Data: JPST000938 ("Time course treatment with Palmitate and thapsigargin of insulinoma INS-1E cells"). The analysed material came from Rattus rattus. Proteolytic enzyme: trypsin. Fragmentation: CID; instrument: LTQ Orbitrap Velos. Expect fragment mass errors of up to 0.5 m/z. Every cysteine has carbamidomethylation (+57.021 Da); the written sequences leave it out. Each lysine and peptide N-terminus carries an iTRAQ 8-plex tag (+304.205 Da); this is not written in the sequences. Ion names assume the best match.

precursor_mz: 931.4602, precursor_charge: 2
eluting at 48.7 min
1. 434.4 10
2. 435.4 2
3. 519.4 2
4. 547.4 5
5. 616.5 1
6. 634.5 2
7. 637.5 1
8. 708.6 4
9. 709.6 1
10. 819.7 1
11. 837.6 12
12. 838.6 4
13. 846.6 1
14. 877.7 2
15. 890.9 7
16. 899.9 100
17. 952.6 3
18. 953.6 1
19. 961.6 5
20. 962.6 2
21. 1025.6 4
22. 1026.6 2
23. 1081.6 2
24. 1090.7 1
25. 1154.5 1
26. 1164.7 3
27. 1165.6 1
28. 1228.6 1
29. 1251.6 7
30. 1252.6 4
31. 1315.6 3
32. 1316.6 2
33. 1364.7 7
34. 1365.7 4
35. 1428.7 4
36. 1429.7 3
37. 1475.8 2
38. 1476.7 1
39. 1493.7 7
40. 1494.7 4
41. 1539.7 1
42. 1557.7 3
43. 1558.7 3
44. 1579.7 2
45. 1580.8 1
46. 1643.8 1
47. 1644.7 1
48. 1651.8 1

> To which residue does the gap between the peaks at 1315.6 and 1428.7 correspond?
The separation is 113.1, consistent with leucine or isoleucine (L/I) at residue mass 113.1.

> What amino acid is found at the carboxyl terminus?
The residue is arginine (R).

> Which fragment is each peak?
- y5, 637.5
- y6 +A, 708.6
- y7 +E, 837.6
- y8 +D, 952.6
- y9 +E, 1081.6
- y11 +SM[Oxidation], 1315.6
- y12 +I, 1428.7
- b1 +E, 434.4
- b2 +I, 547.4
- b3 +S, 634.5
- b6 +M[Oxidation]ED, 1025.6
- b3-H2O, 616.5
- y6 M+1, 709.6
- y7 M+1, 838.6
- y8 M+1, 953.6
- b6 M+1, 1026.6
- y11 M+1, 1316.6
- y12 M+1, 1429.7

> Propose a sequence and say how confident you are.
EISM[Oxidation]EDEATTLFR, 99%

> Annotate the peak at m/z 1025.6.
The peak at m/z 1025.6 is the ion b6, which here means the first 6 residues (EISMED), charge 1+.

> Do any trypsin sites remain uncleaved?
Zero.

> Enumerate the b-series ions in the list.
b1, b2, b3 and b6.